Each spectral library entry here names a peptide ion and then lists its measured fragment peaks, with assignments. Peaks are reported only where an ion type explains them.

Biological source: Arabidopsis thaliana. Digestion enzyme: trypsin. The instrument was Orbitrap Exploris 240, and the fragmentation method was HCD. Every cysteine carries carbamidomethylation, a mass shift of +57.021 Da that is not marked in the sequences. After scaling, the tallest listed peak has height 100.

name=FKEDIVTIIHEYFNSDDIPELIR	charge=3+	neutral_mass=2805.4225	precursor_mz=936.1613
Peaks
110.071 43 [Imm-H]
120.081 100 [Imm-F]
136.076 50 [Imm-Y]
175.120 28 [y1+]
276.172 45 [b2+]
405.215 15 [b3+]
627.386 47 [y5+]
663.354 31 [b11++]
740.471 23 [y6+]
946.513 16 [b8+]
1038.010 21 [y17++]
1057.550 16 [y9+]
1171.604 20 [y10+]
1266.139 24 [y21++]
1318.658 26 [y11+]
1481.727 24 [y12+]
$$$$
Probability: 90%